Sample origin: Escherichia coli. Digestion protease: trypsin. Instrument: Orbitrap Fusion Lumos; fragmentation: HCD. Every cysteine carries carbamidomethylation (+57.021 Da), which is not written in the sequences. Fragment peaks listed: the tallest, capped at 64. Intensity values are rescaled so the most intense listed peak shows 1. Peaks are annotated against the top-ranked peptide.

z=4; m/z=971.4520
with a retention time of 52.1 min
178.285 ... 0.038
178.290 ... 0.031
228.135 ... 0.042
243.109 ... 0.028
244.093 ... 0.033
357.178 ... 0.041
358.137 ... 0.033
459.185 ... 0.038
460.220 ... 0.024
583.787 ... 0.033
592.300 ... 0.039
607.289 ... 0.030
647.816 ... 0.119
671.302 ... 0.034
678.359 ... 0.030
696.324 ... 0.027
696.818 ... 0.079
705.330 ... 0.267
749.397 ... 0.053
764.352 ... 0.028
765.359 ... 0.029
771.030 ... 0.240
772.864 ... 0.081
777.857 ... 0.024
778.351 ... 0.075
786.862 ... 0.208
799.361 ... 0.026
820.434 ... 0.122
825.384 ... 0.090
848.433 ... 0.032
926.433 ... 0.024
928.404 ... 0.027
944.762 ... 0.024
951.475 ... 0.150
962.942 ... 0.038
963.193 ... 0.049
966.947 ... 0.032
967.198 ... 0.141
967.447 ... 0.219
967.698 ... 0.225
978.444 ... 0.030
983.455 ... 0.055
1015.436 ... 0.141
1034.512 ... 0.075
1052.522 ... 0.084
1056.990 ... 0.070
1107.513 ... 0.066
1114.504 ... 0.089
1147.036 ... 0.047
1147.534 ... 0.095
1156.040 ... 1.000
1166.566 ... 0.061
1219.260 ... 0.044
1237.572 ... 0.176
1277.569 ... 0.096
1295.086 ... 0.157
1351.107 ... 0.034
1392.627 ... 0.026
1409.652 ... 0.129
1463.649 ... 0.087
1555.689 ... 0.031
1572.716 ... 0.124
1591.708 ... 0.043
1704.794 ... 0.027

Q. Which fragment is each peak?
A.
228.135	b(2)
243.109	int. NQ
244.093	int. NE
357.178	b(3)
358.137	int. NQD
459.185	int. TNQD
460.220	int. PTFN
583.787	b(11)++
607.289	int. PTFNF
647.816	b(12)++
671.302	y(5)
678.359	b(6)
696.324	b(13)-H2O++
696.818	b(13)-NH3++
705.330	b(13)++
749.397	b(7)
771.030	y(18)+++
777.857	b(14)-H2O++
778.351	b(14)-NH3++
786.862	b(14)++
799.361	y(6)
820.434	b(8)
825.384	y(19)+++
926.433	y(14)++
928.404	y(7)
951.475	b(9)
966.947	precursor-H2O++++
967.198	precursor-NH3++++
967.447	precursor-NH3++++ M+1
967.698	precursor-NH3++++ M+2
983.455	y(15)++
1015.436	y(8)
1034.512	b(10)-H2O
1052.522	b(10)
1056.990	y(16)++
1107.513	y(17)++
1114.504	y(9)
1147.036	y(18)-H2O++
1147.534	y(18)-NH3++
1156.040	y(18)++
1166.566	b(11)
1237.572	y(19)++
1277.569	y(10)
1295.086	y(20)++
1392.627	b(13)-NH3
1409.652	b(13)
1463.649	y(11)
1555.689	b(14)-NH3
1572.716	b(14)
1591.708	y(12)
1704.794	y(13)

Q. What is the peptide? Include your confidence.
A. INELAHAAMTNQDYPTFNFLQWYVSEQHEEEK
Est. probability: 99%

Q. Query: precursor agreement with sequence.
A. The m/z calculates to 971.4481, so the error is +4.1 ppm.

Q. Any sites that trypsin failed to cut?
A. None.

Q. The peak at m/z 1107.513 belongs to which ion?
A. The peak at m/z 1107.513 belongs to y(17)++, i.e. the last 17 residues (TFNFLQWYVSEQHEEEK), charge 2+.